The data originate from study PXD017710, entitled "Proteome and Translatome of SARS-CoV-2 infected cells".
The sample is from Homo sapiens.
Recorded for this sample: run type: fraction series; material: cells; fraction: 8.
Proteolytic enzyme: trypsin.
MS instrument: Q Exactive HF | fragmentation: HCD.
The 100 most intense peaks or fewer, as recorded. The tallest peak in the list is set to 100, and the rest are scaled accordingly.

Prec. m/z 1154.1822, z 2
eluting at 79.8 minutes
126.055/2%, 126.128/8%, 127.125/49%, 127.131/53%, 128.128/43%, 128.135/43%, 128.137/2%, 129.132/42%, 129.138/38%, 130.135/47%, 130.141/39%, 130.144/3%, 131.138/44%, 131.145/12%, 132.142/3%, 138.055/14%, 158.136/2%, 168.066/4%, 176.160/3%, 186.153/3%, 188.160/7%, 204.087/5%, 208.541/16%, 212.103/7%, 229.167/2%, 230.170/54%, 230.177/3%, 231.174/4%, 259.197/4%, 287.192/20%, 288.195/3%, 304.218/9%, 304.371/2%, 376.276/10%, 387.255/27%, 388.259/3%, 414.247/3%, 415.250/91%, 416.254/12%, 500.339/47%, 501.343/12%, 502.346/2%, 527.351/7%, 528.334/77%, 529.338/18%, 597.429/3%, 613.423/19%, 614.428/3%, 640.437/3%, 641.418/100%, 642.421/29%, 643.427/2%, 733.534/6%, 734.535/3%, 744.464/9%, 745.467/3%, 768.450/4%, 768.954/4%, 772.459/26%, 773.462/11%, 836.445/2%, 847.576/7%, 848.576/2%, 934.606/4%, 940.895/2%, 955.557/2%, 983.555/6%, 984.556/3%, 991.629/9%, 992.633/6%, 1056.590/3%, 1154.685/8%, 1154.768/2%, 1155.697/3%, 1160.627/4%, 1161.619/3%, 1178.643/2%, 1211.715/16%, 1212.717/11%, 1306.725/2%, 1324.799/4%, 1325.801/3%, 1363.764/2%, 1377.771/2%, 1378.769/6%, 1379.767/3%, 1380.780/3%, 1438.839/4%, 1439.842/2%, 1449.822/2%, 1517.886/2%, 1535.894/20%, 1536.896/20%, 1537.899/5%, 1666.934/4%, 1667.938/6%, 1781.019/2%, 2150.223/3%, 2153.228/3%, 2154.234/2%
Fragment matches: 376.276 is y1+, 733.534 is y2+, 847.576 is y3+, 934.606 is y4+, 991.629 is y5+, 1211.715 is y7+, 1324.799 is y8+, 1438.839 is y9+, 1535.894 is y10+, 768.450 is y10++, 1666.934 is y11+, 287.192 is b1+, 415.250 is b2+, 528.334 is b3+, 641.418 is b4+, 772.459 is b5+, 983.555 is b7+, 1517.886 is y10-H2O+, 259.197 is a1+, 387.255 is a2+, 500.339 is a3+, 613.423 is a4+, 744.464 is a5+, 955.557 is a7+, 212.103 is int PN, 230.170 is whole tag, 126.128 is reporter, 127.125 is reporter, 127.131 is reporter, 128.128 is reporter, 128.135 is reporter, 128.137 is reporter, 129.132 is reporter, 129.138 is reporter, 130.135 is reporter, 130.141 is reporter, 130.144 is reporter, 131.138 is reporter, 131.145 is reporter, 132.142 is reporter isotope, 231.174 is whole tag isotope, 288.195 is b1+ isotope, 388.259 is a2+ isotope, 416.254 is b2+ isotope, 501.343 is a3+ isotope, 502.346 is a3+ 2nd isotope, 529.338 is b3+ isotope, 614.428 is a4+ isotope, 642.421 is b4+ isotope, 643.427 is b4+ 2nd isotope, 734.535 is y2+ isotope, 745.467 is a5+ isotope, 768.954 is y10++ isotope, 773.462 is b5+ isotope, 848.576 is y3+ isotope, 984.556 is b7+ isotope, 992.633 is y5+ isotope, 1212.717 is y7+ isotope, 1325.801 is y8+ isotope, 1439.842 is y9+ isotope, 1536.896 is y10+ isotope, 1537.899 is y10+ 2nd isotope, 1667.938 is y11+ isotope
Top hit: (+229.16)-GQILMPNIGYGSNK(+229.16)K(+229.16)
How sure: firm
Mods: a TMT 6/10/11-plex tag on the N-terminus, a TMT 6/10/11-plex tag on K14 and a TMT 6/10/11-plex tag on K15 | Calculated mass: 2306.3389 Da | Error: +4.7 ppm | Cleavages seen: 13 of 14 | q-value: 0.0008 | Taxon: Homo sapiens | Observed mass: 2306.350 Da | Order not fixed by the main ion series: G9-Y10